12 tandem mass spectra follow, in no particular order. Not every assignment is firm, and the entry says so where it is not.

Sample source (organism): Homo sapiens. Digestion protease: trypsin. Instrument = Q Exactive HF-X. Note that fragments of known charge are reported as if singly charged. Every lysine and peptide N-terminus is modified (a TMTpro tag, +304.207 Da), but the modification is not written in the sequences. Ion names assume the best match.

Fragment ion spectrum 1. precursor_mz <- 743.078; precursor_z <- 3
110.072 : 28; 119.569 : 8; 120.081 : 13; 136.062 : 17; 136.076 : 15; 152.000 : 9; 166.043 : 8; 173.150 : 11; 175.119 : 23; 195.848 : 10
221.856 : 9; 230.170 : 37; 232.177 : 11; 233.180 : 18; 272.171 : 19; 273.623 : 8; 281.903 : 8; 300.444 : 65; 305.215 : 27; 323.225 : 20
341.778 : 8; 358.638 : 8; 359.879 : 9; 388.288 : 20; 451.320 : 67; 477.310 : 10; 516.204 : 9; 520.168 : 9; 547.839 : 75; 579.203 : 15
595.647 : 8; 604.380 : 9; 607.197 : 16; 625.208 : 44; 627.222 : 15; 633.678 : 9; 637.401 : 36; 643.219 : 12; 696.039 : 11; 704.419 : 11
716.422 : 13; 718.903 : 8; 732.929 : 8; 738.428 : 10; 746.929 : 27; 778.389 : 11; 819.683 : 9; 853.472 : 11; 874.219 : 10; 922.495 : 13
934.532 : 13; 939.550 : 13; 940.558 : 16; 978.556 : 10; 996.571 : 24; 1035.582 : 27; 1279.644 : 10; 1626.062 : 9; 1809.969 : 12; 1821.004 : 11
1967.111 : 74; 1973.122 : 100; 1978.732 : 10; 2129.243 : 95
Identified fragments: y1 at 451.320, y2 at 637.401, y4 at 853.472, b4++ at 547.839, b5++ at 604.380, y5-H3PO4 at 922.495, y6-H3PO4 at 1035.582, y8-H3PO4 at 1279.644, b8-H3PO4++ at 746.929, tag ion at 305.215
Proposed peptides:
1) KLEDLS[+79.9663]SEWK (good)
2) KLEDLSS[+79.9663]EWK (speculative)
Mods: phosphorylation on S6 | From protein: Dystrophin (DMD, P11532) | Position in protein: 2402-2411

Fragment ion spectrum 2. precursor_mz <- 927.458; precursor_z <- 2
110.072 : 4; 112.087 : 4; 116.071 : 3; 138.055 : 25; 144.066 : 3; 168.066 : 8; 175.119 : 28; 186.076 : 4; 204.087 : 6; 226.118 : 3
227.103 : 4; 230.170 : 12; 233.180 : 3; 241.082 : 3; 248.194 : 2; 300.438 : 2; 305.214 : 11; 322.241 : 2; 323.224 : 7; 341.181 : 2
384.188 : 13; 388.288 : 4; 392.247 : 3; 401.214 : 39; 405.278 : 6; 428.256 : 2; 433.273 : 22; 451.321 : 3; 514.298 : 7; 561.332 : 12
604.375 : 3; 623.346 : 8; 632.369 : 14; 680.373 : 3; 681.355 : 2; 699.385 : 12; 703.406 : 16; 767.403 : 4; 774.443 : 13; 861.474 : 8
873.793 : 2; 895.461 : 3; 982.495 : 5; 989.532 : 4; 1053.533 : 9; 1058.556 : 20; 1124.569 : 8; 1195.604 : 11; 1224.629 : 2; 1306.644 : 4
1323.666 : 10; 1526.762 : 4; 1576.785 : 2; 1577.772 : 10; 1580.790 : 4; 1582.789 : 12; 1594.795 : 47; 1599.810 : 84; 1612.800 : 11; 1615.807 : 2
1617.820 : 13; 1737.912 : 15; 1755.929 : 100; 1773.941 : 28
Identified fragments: y1 at 175.119, y3 at 401.214, y4 at 514.298, b1 at 433.273, b2 at 561.332, b3 at 632.369, b4 at 703.406, b5 at 774.443, b6 at 861.474, b7 at 989.532, y3-NH3 at 384.188, y6-H2O at 680.373, y6-NH3 at 681.355, y7-H3PO4 at 767.403, y8-H3PO4 at 895.461, y9-H3PO4 at 982.495, y10-H3PO4 at 1053.533, y11-H3PO4 at 1124.569, y12-H3PO4 at 1195.604, y13-H3PO4 at 1323.666, b8-H3PO4 at 1058.556, a1 at 405.278, a3 at 604.375, imm R-NH3 at 112.087, tag ion at 305.214
Proposed peptides:
1) QQAAASQS[+79.9663]PSLPER (firm)
Mods: phosphorylation on S8 | From protein: Ankyrin-3 (ANK3, Q12955) | Position in protein: 2002-2015

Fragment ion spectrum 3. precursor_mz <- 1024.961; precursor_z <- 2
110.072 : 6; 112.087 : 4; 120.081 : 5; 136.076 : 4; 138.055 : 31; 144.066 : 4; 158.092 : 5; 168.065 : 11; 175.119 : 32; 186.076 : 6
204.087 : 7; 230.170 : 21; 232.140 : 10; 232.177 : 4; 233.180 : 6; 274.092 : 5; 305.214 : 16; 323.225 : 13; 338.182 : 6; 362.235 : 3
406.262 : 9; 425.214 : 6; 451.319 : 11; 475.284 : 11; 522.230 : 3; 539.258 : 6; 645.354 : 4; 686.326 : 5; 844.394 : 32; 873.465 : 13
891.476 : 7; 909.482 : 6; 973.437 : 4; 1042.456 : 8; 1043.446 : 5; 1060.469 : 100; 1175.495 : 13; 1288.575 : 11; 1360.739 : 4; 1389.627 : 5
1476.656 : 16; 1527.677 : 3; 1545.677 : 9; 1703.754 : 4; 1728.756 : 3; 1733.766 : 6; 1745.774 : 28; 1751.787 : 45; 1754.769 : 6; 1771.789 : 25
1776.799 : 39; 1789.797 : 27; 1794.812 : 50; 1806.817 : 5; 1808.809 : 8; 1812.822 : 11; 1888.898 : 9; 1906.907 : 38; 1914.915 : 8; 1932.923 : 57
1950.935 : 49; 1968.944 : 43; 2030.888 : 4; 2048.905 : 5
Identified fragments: y1 at 175.119, y2 at 338.182, y3 at 425.214, y4 at 539.258, y5 at 686.326, y7 at 844.394, y8 at 973.437, y9 at 1060.469, y10 at 1175.495, y11 at 1288.575, y12 at 1389.627, y13 at 1476.656, b1 at 406.262, y1-NH3 at 158.092, y4-NH3 at 522.230, y9-H2O at 1042.456, y9-NH3 at 1043.446, y14-H3PO4 at 1545.677, b2-H3PO4 at 475.284, b6-H3PO4 at 891.476, parent at 2048.905, imm R-NH3 at 112.087, imm F at 120.081, imm Y at 136.076, tag ion at 305.214
Proposed peptides:
1) TS[+79.9663]STLDSEGTFNSYR (good)
Mods: phosphorylation on S2 | From protein: TBC1 domain family member 5 (TBC1D5, Q92609) | Position in protein: 42-56

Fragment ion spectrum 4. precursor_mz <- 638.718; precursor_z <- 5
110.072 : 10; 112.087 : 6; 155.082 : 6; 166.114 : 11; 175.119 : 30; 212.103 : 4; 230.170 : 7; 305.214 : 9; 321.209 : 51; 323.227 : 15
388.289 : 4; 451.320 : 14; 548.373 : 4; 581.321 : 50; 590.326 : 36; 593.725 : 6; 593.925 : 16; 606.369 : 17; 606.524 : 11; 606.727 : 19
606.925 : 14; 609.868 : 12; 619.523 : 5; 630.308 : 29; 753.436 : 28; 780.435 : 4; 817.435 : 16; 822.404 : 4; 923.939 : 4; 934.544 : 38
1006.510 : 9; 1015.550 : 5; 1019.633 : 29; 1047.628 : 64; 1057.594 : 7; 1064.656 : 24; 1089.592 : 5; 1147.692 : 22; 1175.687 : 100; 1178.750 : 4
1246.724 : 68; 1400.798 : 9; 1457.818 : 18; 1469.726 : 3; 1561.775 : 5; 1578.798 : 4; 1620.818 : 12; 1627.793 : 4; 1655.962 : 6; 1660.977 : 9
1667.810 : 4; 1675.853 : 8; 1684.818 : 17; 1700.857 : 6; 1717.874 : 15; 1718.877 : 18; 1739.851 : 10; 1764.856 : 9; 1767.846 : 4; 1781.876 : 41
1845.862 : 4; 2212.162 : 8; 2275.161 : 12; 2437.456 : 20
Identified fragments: y1 at 175.119, y2++ at 166.114, y6 at 817.435, b6 at 934.544, b7 at 1047.628, b8 at 1175.687, b9 at 1246.724, b11 at 1400.798, b12 at 1457.818, y6-CH4SO at 753.436, y16-H3PO4 at 1845.862, b19-H3PO4 at 2275.161, a7 at 1019.633, a8 at 1147.692, internal PGG at 212.103, imm R-NH3 at 112.087, tag ion at 305.214
Proposed peptides:
1) TARPFGIQAPGGTSQM[+15.9949]ERS[+79.9663]PM[+15.9949]LERR (fair)
2) TARPFGIQAPGGTS[+79.9663]QM[+15.9949]ERSPM[+15.9949]LERR (speculative)
From protein: Synaptopodin (SYNPO, Q8N3V7) | Position in protein: 483-507

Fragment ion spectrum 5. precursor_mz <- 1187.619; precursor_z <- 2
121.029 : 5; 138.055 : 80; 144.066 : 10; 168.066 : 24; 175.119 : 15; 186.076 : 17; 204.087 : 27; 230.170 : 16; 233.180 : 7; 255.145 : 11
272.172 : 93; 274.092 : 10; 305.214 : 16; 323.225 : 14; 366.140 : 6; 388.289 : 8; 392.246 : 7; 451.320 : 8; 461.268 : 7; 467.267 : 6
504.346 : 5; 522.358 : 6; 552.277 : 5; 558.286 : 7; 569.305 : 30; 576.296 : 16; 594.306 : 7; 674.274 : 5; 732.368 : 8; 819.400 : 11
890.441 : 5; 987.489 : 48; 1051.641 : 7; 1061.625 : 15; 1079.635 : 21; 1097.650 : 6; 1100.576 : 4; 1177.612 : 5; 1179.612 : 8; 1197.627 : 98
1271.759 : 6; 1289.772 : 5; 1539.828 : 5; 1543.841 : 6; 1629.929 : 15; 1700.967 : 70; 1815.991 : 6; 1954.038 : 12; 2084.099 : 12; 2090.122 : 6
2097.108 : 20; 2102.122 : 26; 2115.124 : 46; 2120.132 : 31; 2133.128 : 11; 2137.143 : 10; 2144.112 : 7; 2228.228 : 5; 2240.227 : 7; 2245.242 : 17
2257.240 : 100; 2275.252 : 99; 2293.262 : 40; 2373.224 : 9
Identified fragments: y1 at 175.119, y2 at 272.172, y5 at 569.305, y6 at 732.368, y7 at 819.400, y8 at 890.441, y9 at 987.489, y10 at 1100.576, y11 at 1197.627, y12 at 1629.929, y13 at 1700.967, y14 at 1815.991, b1 at 392.246, b3 at 674.274, b5 at 1177.612, y2-NH3 at 255.145, y5-NH3 at 552.277, y11-H2O at 1179.612, b2-H3PO4 at 461.268, b3-H3PO4 at 576.296, b5-H3PO4 at 1079.635, b7-H3PO4 at 1289.772, internal AK at 504.346, tag ion at 305.214
Proposed peptides:
1) SS[+79.9663]DAKPLPASYPAEPR (good)
Mods: phosphorylation on S2 | From protein: Junctional cadherin 5-associated protein (JCAD, Q9P266) | Position in protein: 982-997

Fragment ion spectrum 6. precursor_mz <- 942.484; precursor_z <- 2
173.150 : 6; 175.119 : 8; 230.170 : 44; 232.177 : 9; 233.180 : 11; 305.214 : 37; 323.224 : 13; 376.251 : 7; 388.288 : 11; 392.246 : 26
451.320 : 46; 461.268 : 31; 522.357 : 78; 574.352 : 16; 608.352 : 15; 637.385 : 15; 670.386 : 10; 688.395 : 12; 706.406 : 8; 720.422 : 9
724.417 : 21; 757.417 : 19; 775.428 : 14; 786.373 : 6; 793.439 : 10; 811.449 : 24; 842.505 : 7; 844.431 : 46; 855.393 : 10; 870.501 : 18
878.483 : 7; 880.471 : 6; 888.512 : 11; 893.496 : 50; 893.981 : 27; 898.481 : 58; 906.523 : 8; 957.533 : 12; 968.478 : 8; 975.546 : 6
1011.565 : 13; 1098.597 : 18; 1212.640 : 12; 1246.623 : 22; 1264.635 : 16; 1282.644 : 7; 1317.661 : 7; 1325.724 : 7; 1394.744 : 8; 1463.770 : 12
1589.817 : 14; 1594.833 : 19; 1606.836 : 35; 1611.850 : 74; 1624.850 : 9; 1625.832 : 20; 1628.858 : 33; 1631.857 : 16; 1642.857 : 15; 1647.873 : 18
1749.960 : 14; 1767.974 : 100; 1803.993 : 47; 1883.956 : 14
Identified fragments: y1 at 451.320, y2 at 522.357, y3 at 637.385, y4 at 724.417, y5 at 811.449, y6 at 898.481, y7 at 1011.565, y8 at 1098.597, y9 at 1212.640, y10 at 1325.724, b1 at 392.246, b4 at 786.373, y4-H2O at 706.406, y5-H2O at 793.439, y6-H2O at 880.471, y11-H3PO4 at 1394.744, b2-H3PO4 at 461.268, b3-H3PO4 at 574.352, b4-H3PO4 at 688.395, b5-H3PO4 at 775.428, b5-H2O at 855.393, b6-H3PO4 at 888.512, b6-H2O at 968.478, b7-H3PO4 at 975.546, b10-H3PO4 at 1264.635, parent-H3PO4++ at 893.496, parent at 1883.956, tag ion at 305.214
Proposed peptides:
1) SS[+79.9663]LNSISSSDAK (firm)
Mods: phosphorylation on S2 | From protein: Dual specificity calcium/calmodulin-dependent 3',5'-cyclic nucleotide phosphodiesterase 1C (PDE1C, Q14123) | Position in protein: 468-479

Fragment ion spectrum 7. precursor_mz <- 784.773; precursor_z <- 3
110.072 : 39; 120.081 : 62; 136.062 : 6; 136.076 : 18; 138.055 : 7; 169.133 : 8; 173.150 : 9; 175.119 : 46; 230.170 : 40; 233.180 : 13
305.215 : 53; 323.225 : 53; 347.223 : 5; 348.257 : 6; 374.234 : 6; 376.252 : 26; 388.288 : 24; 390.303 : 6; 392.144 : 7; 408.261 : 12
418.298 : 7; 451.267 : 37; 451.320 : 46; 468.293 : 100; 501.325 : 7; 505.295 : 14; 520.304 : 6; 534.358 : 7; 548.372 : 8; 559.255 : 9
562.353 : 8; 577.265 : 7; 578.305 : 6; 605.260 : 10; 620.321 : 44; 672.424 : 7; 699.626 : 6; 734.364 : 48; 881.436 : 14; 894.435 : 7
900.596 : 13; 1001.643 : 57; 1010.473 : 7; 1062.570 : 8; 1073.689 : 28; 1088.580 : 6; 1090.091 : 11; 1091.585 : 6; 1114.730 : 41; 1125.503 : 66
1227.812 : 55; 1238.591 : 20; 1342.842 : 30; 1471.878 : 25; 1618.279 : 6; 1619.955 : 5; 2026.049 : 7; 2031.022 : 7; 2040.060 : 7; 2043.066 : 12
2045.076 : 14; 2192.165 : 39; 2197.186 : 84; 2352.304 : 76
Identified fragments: y1 at 175.119, y4 at 468.293, y5 at 900.596, y6 at 1001.643, y6++ at 501.325, y7 at 1114.730, y8 at 1227.812, y9 at 1342.842, y10 at 1471.878, b1 at 376.252, b2 at 505.295, b3 at 620.321, b4 at 734.364, b5 at 881.436, b6 at 1010.473, b7 at 1125.503, b8 at 1238.591, y4-NH3 at 451.267, a1 at 348.257, parent at 2352.304, internal FED at 392.144, internal TK at 534.358, imm F at 120.081, tag ion at 305.215
Proposed peptides:
1) AEDNFEDIITKPPVR (firm)
Mods: only the fixed ones | From protein: Cytoplasmic dynein 1 light intermediate chain 1 (DYNC1LI1, Q9Y6G9) | Position in protein: 345-359

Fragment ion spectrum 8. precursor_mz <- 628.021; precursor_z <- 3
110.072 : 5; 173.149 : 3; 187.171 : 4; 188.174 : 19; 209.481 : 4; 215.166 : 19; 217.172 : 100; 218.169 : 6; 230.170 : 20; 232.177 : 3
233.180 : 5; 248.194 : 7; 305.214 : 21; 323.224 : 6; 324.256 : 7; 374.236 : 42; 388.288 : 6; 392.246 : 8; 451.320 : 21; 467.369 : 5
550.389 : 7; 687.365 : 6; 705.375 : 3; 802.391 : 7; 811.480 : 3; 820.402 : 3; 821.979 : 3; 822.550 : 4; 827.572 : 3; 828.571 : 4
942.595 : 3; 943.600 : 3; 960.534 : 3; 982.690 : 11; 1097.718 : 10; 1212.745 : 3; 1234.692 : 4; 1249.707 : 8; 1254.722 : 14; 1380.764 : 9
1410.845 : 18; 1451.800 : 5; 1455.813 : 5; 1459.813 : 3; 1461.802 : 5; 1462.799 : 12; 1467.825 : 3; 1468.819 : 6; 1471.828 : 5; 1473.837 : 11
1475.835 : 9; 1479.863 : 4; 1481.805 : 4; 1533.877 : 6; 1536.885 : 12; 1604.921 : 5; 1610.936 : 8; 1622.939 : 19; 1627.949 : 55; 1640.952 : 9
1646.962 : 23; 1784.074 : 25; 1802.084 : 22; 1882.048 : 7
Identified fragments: y1 at 451.320, y2 at 550.389, y3 at 982.690, y4 at 1097.718, y5 at 1212.745, y7 at 1410.845, b4-H3PO4 at 687.365, b5-H3PO4 at 802.391, b6-H3PO4 at 1234.692, parent at 1882.048, tag ion at 305.214
Proposed peptides:
1) S[+79.9663]PTDDKVK (fair)
2) SPT[+79.9663]DDKVK (speculative)
From protein: Serine/threonine-protein kinase PRP4 homolog (PRP4K, Q13523) | Position in protein: 257-264

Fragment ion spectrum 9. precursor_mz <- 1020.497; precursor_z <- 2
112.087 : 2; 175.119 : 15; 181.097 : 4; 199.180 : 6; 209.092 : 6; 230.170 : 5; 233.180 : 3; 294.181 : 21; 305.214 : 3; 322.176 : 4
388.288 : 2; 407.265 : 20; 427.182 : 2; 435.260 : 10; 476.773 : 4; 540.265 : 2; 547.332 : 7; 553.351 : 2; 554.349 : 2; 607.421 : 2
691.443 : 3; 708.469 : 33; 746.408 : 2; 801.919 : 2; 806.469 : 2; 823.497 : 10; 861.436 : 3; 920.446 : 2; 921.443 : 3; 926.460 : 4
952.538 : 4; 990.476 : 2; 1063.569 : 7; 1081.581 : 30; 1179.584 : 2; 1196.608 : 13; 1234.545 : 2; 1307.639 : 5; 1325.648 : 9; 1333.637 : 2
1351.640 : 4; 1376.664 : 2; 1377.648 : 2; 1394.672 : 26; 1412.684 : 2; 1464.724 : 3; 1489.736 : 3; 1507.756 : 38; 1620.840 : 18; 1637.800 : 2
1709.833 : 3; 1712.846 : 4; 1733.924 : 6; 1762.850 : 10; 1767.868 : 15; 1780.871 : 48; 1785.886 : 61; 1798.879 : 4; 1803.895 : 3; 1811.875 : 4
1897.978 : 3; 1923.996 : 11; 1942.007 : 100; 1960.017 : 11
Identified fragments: y1 at 175.119, y8 at 921.443, b6 at 952.538, b9 at 1394.672, b12 at 1637.800, y9-H3PO4 at 990.476, b9-H2O at 1376.664, b9-NH3 at 1377.648, b14-H3PO4 at 1767.868, imm R-NH3 at 112.087, tag ion at 305.214
Proposed peptides:
1) NTTALFS[+79.9663]QFVSGNNR (good)
Mods: phosphorylation on S7 | From protein: Ryanodine receptor 3 (RYR3, Q15413) | Position in protein: 413-427

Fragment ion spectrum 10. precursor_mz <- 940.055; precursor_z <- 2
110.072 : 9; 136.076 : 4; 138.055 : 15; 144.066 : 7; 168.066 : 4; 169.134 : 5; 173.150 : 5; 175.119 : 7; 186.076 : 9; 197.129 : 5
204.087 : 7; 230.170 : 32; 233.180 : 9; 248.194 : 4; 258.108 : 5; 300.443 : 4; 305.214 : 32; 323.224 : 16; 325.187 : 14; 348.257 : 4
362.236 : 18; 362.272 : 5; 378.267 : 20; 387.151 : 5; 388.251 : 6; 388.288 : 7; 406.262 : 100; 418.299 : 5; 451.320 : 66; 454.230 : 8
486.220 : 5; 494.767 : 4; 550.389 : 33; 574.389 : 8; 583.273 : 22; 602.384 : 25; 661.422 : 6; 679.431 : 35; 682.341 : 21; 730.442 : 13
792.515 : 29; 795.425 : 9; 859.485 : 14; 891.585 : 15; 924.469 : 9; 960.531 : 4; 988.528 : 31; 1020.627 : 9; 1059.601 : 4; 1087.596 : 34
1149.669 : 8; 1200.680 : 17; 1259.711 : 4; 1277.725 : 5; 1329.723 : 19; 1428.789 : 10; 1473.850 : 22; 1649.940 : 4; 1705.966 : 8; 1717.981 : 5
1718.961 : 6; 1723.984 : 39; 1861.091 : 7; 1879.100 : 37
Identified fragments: y1 at 451.320, y2 at 550.389, y3 at 679.431, y4 at 792.515, y5 at 891.585, y6 at 1020.627, y7 at 1149.669, y8 at 1277.725, y10 at 1473.850, b1 at 406.262, b3 at 602.384, b4 at 730.442, b5 at 859.485, b6 at 988.528, b7 at 1087.596, b8 at 1200.680, b9 at 1329.723, b10 at 1428.789, y3-H2O at 661.422, y8-H2O at 1259.711, a1 at 378.267, a3 at 574.389, a6 at 960.531, a7 at 1059.601, parent at 1879.100, internal PV-CO at 169.134, internal PV at 197.129, internal QE at 258.108, internal PVQ at 325.187, internal QEE at 387.151, internal PVQE at 454.230, internal VQEE at 486.220, internal PVQEE at 583.273, internal PVQEEV at 682.341, tag ion at 305.214
Proposed peptides:
1) TPVQEEVIEVK (firm)
Mods: only the fixed ones | From protein: Titin (TTN, Q8WZ42) | Position in protein: 10148-10158

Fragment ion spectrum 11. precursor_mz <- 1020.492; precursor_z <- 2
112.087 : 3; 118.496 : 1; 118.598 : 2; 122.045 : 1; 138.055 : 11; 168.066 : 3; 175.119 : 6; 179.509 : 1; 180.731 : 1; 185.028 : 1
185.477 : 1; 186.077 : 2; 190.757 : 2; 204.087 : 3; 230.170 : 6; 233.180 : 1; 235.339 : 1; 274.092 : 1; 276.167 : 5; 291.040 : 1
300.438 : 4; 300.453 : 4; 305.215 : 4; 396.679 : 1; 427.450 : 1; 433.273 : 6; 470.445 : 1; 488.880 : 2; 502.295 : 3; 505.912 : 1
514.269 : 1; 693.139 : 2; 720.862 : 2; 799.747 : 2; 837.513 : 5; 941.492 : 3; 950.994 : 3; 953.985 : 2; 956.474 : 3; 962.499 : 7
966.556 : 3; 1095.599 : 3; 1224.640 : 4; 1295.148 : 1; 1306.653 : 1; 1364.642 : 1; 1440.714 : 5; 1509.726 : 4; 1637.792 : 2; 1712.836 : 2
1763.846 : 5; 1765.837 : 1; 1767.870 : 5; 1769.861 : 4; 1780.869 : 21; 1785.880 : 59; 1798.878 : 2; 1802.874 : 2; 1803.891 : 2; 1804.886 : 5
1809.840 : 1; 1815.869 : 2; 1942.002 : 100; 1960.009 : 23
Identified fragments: y1 at 175.119, y2 at 276.167, y4 at 837.513, y5 at 966.556, y6 at 1095.599, y7 at 1224.640, y9 at 1440.714, y9++ at 720.862, b1 at 433.273, y10-H3PO4 at 1509.726, b2-H3PO4 at 502.295, imm R-NH3 at 112.087, tag ion at 305.215
Proposed peptides:
1) QS[+79.9663]SEEEEKETR (good)
Mods: phosphorylation on S2 | From protein: Zinc transporter SLC39A7 (SLC39A7, Q92504) | Position in protein: 274-284

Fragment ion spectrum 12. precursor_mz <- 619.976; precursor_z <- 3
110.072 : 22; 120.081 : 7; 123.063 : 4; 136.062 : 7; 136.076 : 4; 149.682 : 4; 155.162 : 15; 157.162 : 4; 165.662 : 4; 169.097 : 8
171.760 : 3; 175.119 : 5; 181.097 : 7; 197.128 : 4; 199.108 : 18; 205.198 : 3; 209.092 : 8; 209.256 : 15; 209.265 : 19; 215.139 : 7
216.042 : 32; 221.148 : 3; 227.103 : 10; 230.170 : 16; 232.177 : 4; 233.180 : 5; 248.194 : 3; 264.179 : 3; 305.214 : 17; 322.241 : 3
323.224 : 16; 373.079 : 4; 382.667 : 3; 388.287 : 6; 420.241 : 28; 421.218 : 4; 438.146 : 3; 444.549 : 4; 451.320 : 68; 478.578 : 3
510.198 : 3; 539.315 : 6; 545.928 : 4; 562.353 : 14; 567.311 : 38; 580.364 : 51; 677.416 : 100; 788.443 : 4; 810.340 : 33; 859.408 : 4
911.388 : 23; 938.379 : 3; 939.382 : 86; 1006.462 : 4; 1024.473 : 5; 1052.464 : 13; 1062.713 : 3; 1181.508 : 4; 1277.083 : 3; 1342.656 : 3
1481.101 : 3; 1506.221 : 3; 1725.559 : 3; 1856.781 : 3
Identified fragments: y1 at 451.320, y2 at 580.364, y3 at 677.416, b1 at 420.241, b2 at 567.311, b3 at 810.340, b4 at 939.382, b5 at 1052.464, b6 at 1181.508, y2-H2O at 562.353, y4-H2O at 788.443, a2 at 539.315, a4 at 911.388, a5 at 1024.473, internal EP-CO at 199.108, internal EP-H2O at 209.092, internal EP at 227.103, internal Y[+79.9663]E at 373.079, imm F at 120.081, imm Y at 136.076, imm Y(ph) at 216.042, tag ion at 305.214
Proposed peptides:
1) DFY[+79.9663]ELEPEK (firm)
Mods: phosphorylation on Y3 | From protein: Glycogen phosphorylase, brain form (PYGB, P11216) | Position in protein: 471-479